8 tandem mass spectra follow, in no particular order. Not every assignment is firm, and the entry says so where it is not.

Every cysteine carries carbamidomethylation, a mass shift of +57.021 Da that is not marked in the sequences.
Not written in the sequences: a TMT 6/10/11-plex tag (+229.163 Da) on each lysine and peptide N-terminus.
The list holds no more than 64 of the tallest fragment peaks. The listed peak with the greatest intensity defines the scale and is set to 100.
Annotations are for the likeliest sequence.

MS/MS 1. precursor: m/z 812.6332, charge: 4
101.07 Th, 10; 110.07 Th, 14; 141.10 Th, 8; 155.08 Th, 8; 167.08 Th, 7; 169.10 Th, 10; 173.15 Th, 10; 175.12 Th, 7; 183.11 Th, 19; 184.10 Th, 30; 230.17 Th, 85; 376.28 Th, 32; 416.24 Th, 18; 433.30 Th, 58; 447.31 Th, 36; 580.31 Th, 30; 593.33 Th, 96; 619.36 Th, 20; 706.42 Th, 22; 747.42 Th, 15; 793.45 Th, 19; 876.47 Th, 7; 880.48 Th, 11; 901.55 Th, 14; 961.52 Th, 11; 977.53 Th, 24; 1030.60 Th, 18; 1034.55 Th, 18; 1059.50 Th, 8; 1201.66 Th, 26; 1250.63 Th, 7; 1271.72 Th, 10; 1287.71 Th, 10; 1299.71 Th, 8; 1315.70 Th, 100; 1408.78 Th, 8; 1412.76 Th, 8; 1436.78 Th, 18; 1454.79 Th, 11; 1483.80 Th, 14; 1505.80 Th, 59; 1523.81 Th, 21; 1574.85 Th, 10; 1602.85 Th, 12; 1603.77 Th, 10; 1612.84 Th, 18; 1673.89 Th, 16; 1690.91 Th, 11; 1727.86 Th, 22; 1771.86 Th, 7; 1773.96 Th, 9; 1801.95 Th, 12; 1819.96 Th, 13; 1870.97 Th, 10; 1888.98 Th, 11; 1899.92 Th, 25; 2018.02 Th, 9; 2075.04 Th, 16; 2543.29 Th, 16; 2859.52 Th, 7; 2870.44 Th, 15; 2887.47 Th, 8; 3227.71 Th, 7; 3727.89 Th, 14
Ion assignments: {"101.07": "Q immonium", "110.07": "H immonium", "230.17": "cleaved tag", "376.28": "y1", "433.30": "y2", "580.31": "b4-H3PO4", "593.33": "y3", "706.42": "y4", "793.45": "y5", "880.48": "y6", "961.52": "b7-H3PO4", "977.53": "y7", "1034.55": "y8", "1059.50": "b7", "1250.63": "y10", "1299.71": "b10-H3PO4", "1436.78": "b11-H3PO4", "1603.77": "b12-H3PO4", "1771.86": "b14-H3PO4", "1899.92": "b15-H3PO4"}
Sequences that fit: {"GSHS[+79.9663]PQRPQLHS[+79.9663]PAQSEGPSSLCGK": "85%", "GS[+79.9663]HSPQRPQLHS[+79.9663]PAQSEGPSSLCGK": "10%"}

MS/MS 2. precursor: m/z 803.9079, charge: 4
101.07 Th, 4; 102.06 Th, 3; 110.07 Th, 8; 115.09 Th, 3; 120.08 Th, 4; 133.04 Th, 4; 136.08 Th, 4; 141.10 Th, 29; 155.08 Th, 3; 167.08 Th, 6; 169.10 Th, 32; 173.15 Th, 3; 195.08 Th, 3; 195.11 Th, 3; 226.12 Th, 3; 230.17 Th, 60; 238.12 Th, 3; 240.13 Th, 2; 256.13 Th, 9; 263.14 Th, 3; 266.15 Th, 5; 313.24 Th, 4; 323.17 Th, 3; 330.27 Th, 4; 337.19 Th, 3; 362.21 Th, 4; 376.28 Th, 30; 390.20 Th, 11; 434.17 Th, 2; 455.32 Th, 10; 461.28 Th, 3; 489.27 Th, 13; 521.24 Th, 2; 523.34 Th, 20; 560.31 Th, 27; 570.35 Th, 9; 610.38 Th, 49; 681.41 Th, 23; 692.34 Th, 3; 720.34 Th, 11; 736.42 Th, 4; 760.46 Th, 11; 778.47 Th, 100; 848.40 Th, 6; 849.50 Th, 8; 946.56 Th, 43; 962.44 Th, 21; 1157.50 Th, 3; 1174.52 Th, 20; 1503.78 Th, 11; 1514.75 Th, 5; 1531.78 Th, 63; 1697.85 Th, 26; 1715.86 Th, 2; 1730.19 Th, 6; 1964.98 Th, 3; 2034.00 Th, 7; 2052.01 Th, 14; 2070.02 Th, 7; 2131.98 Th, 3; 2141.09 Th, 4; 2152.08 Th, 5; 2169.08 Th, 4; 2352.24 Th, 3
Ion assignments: {"101.07": "Q immonium", "120.08": "F immonium", "133.04": "C(cam) immonium", "141.10": "internal PA-CO", "169.10": "internal PA", "230.17": "cleaved tag", "238.12": "internal PAS-H2O", "240.13": "internal APA", "256.13": "internal PAS", "266.15": "internal PAP", "337.19": "internal PAPA", "362.21": "a1", "376.28": "y1", "390.20": "b1", "455.32": "internal KP", "461.28": "a2", "489.27": "b2", "523.34": "y2", "560.31": "b3", "570.35": "internal PDK", "610.38": "y3", "681.41": "y4", "692.34": "a4", "720.34": "b4", "760.46": "y5-H2O", "778.47": "y5", "848.40": "b5", "849.50": "y6", "946.56": "y7", "962.44": "b6", "1157.50": "b8-NH3", "1174.52": "b8", "1503.78": "a9", "1514.75": "b9-NH3", "1531.78": "b9", "1697.85": "b11-H3PO4", "2070.02": "b15-H3PO4", "2169.08": "b16-H3PO4"}
Sequences that fit: {"CVACQNPDKPS[+79.9663]PSTSVPAPASFK": "30%", "CVACQNPDKPSPS[+79.9663]TSVPAPASFK": "30%", "CVACQNPDKPSPSTS[+79.9663]VPAPASFK": "20%", "CVACQNPDKPSPST[+79.9663]SVPAPASFK": "15%"}

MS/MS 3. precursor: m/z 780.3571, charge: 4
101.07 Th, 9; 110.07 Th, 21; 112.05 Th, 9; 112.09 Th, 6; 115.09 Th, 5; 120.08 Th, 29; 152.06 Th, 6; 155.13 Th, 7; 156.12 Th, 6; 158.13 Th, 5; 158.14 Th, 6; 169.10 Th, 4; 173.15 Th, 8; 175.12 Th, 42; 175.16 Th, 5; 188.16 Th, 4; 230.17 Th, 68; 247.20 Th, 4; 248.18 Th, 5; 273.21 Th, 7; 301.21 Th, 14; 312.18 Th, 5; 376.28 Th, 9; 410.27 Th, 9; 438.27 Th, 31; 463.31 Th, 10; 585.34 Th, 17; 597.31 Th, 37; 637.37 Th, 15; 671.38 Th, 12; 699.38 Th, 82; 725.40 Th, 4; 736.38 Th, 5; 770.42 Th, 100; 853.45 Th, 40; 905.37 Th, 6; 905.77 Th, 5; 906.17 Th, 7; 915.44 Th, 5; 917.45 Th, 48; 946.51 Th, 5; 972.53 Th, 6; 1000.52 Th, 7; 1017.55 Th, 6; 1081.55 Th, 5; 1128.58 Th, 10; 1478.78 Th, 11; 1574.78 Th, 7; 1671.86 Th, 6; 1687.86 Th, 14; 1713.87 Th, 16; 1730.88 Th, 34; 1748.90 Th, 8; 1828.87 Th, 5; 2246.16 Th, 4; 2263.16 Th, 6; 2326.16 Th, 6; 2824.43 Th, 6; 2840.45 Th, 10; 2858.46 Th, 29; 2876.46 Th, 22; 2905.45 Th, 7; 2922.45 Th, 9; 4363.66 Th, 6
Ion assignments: {"101.07": "Q immonium", "110.07": "H immonium", "112.09": "R-NH3 immonium", "120.08": "F immonium", "175.12": "y1", "230.17": "cleaved tag", "273.21": "a1", "301.21": "b1", "312.18": "y2", "410.27": "a2", "438.27": "b2", "585.34": "b3", "597.31": "y5", "671.38": "a4", "699.38": "b4", "770.42": "b5", "853.45": "b6-CH4SO", "917.45": "b6", "1000.52": "b7-CH4SO", "1128.58": "b8-CH4SO", "1828.87": "y16-H3PO4"}
Sequences that fit: {"AHFNAM[+15.9949]FQPSS[+79.9663]PTRRPGFS[+79.9663]PTSHR": "40%", "AHFNAM[+15.9949]FQPS[+79.9663]S[+79.9663]PTRRPGFSPTSHR": "15%", "AHFNAM[+15.9949]FQPS[+79.9663]SPTRRPGFS[+79.9663]PTSHR": "15%", "AHFNAM[+15.9949]FQPSSPT[+79.9663]RRPGFS[+79.9663]PTSHR": "10%"}

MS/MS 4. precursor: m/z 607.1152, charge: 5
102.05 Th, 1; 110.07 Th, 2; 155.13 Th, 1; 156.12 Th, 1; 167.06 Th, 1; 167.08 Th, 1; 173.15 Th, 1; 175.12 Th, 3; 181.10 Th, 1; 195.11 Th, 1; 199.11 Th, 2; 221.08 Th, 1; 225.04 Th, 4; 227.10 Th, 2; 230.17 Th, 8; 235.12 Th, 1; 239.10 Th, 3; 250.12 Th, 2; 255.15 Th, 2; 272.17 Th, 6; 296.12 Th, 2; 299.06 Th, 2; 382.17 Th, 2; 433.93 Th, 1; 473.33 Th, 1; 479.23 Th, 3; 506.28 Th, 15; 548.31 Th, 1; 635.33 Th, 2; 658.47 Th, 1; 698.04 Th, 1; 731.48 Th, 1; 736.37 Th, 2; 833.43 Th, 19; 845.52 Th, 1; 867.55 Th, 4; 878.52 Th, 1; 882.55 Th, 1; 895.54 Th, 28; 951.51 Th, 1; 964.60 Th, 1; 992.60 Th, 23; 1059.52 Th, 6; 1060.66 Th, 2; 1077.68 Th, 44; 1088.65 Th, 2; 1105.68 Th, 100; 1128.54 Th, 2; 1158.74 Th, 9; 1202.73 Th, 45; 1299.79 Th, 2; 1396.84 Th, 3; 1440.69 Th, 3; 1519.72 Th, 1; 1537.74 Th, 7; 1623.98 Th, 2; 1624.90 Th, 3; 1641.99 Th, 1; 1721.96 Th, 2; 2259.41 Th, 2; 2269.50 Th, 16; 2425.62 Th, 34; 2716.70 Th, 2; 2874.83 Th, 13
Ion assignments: {"102.05": "E immonium", "110.07": "H immonium", "175.12": "y1", "181.10": "internal PT-H2O", "195.11": "internal PP", "199.11": "internal PT", "227.10": "internal PE", "230.17": "cleaved tag", "235.12": "internal PH", "255.15": "y2-NH3", "272.17": "y2", "433.93": "b10+++", "506.28": "y4", "635.33": "y5", "736.37": "y6", "833.43": "y7", "867.55": "a6", "878.52": "b6-NH3", "895.54": "b6", "964.60": "a7", "992.60": "b7", "1059.52": "y9", "1077.68": "a8", "1088.65": "b8-NH3", "1105.68": "b8", "1128.54": "y10-H3PO4", "1202.73": "b9", "1299.79": "b10", "1396.84": "b11", "1440.69": "y13-H3PO4", "1537.74": "y14-H3PO4"}
Sequences that fit: {"RRPGAQPLPPPPPSQS[+79.9663]PEPTEPHPR": "90%", "RRPGAQPLPPPPPS[+79.9663]QSPEPTEPHPR": "10%"}

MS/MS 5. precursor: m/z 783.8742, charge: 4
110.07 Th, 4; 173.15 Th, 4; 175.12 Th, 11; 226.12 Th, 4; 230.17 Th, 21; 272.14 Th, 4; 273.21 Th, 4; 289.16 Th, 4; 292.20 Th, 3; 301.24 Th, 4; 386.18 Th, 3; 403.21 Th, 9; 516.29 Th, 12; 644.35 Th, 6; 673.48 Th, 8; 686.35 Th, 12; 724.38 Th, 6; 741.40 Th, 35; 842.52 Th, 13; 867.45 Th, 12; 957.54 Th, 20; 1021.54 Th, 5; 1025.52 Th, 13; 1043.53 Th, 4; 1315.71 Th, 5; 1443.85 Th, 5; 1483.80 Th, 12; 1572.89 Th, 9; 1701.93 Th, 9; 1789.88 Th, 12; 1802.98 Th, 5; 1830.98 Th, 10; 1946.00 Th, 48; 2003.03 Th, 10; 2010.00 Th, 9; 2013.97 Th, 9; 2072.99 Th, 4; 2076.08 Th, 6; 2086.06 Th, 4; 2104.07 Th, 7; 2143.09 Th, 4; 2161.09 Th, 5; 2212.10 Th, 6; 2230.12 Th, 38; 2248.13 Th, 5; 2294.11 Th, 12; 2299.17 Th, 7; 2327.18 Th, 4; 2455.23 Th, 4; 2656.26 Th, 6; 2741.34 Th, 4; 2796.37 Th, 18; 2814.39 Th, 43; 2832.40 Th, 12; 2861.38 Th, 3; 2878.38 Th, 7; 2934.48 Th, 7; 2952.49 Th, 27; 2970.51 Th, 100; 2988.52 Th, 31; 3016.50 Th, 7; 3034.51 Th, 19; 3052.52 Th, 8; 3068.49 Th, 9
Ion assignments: {"175.12": "y1", "230.17": "cleaved tag", "272.14": "y2-NH3", "289.16": "y2", "386.18": "y3-NH3", "403.21": "y3", "516.29": "y4", "644.35": "y5", "724.38": "y6-NH3", "741.40": "y6", "842.52": "b4-CH4SO", "867.45": "y8-H3PO4", "957.54": "b5-CH4SO", "1021.54": "b5", "1025.52": "y10-H3PO4", "1443.85": "b7-CH4SO", "1572.89": "b8-CH4SO", "1701.93": "b9-CH4SO", "1830.98": "b10-CH4SO", "1946.00": "b11-CH4SO", "2003.03": "b12-CH4SO", "2010.00": "b11", "2013.97": "y16-H3PO4", "2104.07": "b13-CH4SO", "2161.09": "b14-CH4SO", "2294.11": "b15-H3PO4"}
Sequences that fit: {"GM[+15.9949]KDDKEEEEDGTGS[+79.9663]PQLNNR": "85%"}

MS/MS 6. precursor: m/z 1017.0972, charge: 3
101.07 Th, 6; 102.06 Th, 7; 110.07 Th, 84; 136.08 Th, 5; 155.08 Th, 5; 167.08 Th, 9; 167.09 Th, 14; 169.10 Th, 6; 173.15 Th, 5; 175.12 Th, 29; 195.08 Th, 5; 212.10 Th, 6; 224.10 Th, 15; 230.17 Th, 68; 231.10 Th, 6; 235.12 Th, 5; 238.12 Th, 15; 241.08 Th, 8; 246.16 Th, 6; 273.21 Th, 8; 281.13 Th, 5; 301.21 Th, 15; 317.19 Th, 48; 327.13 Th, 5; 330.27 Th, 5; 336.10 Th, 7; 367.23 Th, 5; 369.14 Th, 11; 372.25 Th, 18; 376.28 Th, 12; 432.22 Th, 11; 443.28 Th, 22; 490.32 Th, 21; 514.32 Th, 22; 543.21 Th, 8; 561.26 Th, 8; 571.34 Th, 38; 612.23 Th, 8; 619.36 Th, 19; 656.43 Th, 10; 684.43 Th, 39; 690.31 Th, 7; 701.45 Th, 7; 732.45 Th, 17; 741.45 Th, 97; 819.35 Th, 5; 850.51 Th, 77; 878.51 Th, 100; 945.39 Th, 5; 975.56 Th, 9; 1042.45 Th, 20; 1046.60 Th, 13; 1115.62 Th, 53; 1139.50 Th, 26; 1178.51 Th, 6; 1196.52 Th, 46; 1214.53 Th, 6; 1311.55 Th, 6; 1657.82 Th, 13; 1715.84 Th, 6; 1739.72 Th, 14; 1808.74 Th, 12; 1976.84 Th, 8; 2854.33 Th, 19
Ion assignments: {"102.06": "E immonium", "110.07": "H immonium", "155.08": "internal PG", "169.10": "internal PA", "175.12": "y1", "212.10": "internal PGG", "230.17": "cleaved tag", "235.12": "internal HP", "246.16": "y2", "273.21": "a1", "301.21": "b1", "317.19": "y3", "336.10": "internal PAS[+79.9663]", "372.25": "b2", "432.22": "y4", "443.28": "b3", "514.32": "b4", "543.21": "internal PGGSED", "561.26": "y5", "571.34": "b5", "656.43": "a6", "684.43": "b6", "690.31": "y6", "741.45": "b7", "819.35": "y7", "850.51": "a8", "878.51": "b8", "945.39": "y9-H3PO4", "975.56": "b9", "1042.45": "y10-H3PO4", "1046.60": "b10", "1115.62": "b11-H3PO4", "1139.50": "y11-H3PO4", "1196.52": "y12-H3PO4", "1311.55": "y13-H3PO4", "1657.82": "b17-H3PO4"}
Sequences that fit: {"AAAAGLGHPAS[+79.9663]PGGSEDGPPGS[+79.9663]EEEDAAR": "85%", "AAAAGLGHPASPGGS[+79.9663]EDGPPGS[+79.9663]EEEDAAR": "10%"}

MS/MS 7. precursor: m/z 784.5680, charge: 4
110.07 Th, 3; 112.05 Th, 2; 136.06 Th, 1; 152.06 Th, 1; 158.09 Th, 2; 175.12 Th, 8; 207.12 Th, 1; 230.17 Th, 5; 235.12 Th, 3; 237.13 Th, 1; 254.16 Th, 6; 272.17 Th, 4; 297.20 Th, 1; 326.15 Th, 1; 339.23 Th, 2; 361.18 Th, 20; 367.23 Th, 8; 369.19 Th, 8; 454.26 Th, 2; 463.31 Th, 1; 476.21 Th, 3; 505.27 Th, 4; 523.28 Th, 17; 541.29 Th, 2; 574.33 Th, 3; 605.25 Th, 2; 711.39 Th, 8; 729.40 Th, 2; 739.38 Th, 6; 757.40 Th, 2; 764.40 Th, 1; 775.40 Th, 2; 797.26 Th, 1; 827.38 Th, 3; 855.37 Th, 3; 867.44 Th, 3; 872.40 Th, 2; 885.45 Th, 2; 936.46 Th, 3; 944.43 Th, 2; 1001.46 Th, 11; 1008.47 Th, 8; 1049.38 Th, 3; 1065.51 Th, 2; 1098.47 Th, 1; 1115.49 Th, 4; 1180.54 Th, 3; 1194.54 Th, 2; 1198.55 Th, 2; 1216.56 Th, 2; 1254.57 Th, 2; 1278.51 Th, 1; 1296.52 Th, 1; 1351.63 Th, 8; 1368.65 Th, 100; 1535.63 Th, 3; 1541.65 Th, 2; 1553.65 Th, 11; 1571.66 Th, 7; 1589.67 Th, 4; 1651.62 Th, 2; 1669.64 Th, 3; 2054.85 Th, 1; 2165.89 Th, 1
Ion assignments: {"110.07": "H immonium", "158.09": "y1-NH3", "175.12": "y1", "207.12": "internal PH-CO", "230.17": "cleaved tag", "235.12": "internal PH", "254.16": "internal PR", "339.23": "a1", "361.18": "y3", "367.23": "b1", "369.19": "internal DPR", "454.26": "b2", "476.21": "y4", "523.28": "b3-H3PO4", "605.25": "y5", "757.40": "b5-H3PO4", "827.38": "a5", "855.37": "b5", "885.45": "b6-H3PO4", "944.43": "y8", "1001.46": "y9", "1098.47": "y10-NH3", "1115.49": "y10", "1254.57": "y11-NH3", "1296.52": "b9-H3PO4", "1351.63": "y12-NH3", "1368.65": "y12", "1669.64": "b12-H3PO4", "2054.85": "y18-H3PO4"}
Sequences that fit: {"HSS[+79.9663]PHQS[+79.9663]EDEEDPRNGPLEEDGER": "98%"}

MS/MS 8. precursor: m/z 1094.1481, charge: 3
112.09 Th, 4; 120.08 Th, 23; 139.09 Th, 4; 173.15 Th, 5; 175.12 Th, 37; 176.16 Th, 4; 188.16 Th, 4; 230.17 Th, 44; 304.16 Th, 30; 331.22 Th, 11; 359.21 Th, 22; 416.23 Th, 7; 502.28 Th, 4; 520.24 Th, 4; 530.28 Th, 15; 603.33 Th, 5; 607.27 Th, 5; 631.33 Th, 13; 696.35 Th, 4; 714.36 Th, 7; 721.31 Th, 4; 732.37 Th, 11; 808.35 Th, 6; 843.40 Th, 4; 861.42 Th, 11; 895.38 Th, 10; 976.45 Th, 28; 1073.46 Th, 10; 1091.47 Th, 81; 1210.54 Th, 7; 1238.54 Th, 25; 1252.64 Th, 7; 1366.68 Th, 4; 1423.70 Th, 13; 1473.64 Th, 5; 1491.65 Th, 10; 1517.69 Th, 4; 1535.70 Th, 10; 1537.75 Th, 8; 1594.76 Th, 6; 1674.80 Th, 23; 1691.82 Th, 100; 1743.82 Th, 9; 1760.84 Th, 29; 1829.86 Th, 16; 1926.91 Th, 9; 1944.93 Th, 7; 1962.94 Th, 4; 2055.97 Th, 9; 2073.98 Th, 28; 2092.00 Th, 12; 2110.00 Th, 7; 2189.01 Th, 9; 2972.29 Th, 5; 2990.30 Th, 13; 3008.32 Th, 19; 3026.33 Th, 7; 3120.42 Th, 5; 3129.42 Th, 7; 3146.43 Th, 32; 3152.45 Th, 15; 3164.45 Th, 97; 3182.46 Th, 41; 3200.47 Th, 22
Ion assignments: {"112.09": "R-NH3 immonium", "120.08": "F immonium", "175.12": "y1", "230.17": "cleaved tag", "304.16": "y2", "331.22": "a1", "359.21": "b1", "416.23": "b2", "502.28": "a3", "520.24": "y4", "530.28": "b3", "603.33": "a4", "607.27": "y5", "631.33": "b4", "714.36": "b5-H2O", "721.31": "y6", "732.37": "b5", "808.35": "y7", "843.40": "b6-H2O", "861.42": "b6", "895.38": "y8", "976.45": "b7", "1073.46": "b8-H2O", "1091.47": "b8", "1210.54": "a9", "1238.54": "b9", "1252.64": "y9", "1366.68": "y10", "1423.70": "y11", "1491.65": "b12-H3PO4", "1537.75": "y12", "1594.76": "y13", "1674.80": "y14-NH3", "1691.82": "y14", "1760.84": "y15-H3PO4", "1944.93": "y17-H3PO4", "2092.00": "y18-H3PO4", "3008.32": "b25-H3PO4"}
Sequences that fit: {"EGNTTEDDFPSS[+79.9663]PGNGNKSSNSSEER": "90%", "EGNTTEDDFPS[+79.9663]SPGNGNKSSNSSEER": "5%"}

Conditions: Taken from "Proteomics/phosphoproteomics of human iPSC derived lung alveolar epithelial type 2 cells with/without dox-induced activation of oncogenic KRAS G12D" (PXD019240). Species: Homo sapiens. Digestion was done with trypsin. Mass spectrometer: Q Exactive HF-X. Multiply charged fragments may be listed at their singly charged m/z, since the data were charge-deconvoluted.